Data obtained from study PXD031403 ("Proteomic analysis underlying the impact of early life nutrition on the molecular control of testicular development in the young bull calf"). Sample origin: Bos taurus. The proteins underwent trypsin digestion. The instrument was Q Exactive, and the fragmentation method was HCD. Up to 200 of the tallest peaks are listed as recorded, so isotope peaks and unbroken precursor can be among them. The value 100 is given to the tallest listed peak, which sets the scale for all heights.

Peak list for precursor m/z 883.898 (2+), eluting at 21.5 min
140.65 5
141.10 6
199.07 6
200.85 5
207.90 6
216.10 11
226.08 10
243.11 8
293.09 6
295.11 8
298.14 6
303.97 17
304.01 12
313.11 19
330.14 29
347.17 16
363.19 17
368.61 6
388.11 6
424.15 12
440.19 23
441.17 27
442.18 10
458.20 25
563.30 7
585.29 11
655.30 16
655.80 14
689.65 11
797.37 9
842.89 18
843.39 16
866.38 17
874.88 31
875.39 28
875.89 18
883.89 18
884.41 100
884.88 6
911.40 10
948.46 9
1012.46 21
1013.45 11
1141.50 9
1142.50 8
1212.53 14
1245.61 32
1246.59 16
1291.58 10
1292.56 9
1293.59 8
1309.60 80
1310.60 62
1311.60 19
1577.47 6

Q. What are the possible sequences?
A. QSNQPAETNSM[Oxidation]SLSEK
Confidence in the match: confident

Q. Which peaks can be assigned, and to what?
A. 363.19 y3, 563.30 y5, 797.37 y7, 911.40 y8, 1012.46 y9, 1141.50 y10, 1212.53 y11, 1309.60 y12, 655.30 y12^2, 216.10 b2, 330.14 b3, 458.20 b4, 1291.58 y12-H2O, 1292.56 y12-NH3, 199.07 b2-NH3, 313.11 b3-NH3, 440.19 b4-H2O, 441.17 b4-NH3, 874.88 parent-H2O^2, 883.89 parent^2, 243.11 internal-NQ, 298.14 internal-PAE, 655.80 y12^2 M+1, 1142.50 y10 M+1, 1310.60 y12 M+1, 1311.60 y12 M+2

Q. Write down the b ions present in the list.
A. b2, b3 and b4.

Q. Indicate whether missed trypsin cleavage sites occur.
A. The peptide contains none.

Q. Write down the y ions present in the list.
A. y3, y5, y7, y8, y9, y10, y11 and y12.